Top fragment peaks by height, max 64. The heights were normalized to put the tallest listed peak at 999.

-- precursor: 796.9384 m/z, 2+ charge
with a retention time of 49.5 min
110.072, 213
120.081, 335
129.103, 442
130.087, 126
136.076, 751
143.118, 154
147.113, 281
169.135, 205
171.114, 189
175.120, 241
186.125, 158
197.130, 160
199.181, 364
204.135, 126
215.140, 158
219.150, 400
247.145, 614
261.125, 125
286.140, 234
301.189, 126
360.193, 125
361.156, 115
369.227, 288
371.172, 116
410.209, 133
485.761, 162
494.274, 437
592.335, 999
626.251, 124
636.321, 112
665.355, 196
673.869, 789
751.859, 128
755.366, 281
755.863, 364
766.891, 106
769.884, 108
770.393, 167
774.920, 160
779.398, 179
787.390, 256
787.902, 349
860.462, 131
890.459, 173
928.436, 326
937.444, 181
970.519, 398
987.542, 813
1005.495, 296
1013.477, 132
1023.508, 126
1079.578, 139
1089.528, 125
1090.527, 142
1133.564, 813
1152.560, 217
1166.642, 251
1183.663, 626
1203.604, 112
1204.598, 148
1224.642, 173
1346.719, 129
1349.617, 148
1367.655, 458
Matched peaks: 175.120 y1, 369.227 y3, 987.542 y8, 494.274 y8^2, 1183.663 y10, 592.335 y10^2, 1346.719 y11, 673.869 y11^2, 247.145 b2, 410.209 b3, 1224.642 b10, 970.519 y8-NH3, 485.761 y8-NH3^2, 1166.642 y10-NH3, 665.355 y11-NH3^2, 219.150 a2, 169.135 int(PV-CO), 197.130 int(PV), 261.125 int(YP), 360.193 int(VYP), 120.081 F immonium, 136.076 Y immonium
Interpretation: FVYPVPYTTRPPR (90%)
Modified residues: none; Chemical formula: C77H113N19O18; Calculated monoisotopic mass: 1591.8511 Da; Matched intensity: 49%; Cleavages seen: 5 of 12; Organism: Homo sapiens; Measured neutral mass: 1591.862 Da; Stretches of unproven order: F1-V2, P4-V5, P6-R10

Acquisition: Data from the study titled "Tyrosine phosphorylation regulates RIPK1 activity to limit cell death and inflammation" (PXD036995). Species of origin: Homo sapiens. Sample conditions: strain: HEK293T; material: cells; genotype: overexpression of Flag-tagged human RIPK1; treatment: anti-Flag pull-down of Flag-RIPK1; extract: anti-Flag immunoprecipitate, in-gel tryptic digest. For digestion, trypsin was used. Run on Orbitrap Fusion, fragmented with HCD.